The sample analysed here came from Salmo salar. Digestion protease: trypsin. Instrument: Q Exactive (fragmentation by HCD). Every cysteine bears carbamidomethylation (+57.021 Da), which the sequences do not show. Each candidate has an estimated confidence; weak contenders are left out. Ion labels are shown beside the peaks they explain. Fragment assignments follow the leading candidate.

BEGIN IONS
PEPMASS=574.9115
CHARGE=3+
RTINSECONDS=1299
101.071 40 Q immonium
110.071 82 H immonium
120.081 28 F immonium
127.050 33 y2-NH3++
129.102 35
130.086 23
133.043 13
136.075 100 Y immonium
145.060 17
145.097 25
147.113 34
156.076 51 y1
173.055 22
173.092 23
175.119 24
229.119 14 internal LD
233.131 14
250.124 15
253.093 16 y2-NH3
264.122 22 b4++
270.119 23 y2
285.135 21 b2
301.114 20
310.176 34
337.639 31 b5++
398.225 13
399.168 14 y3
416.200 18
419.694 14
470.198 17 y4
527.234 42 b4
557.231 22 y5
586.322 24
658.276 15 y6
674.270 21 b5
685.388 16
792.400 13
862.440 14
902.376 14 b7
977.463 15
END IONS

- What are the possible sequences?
  HFNQM[Oxidation]LDYTSAENH 0.99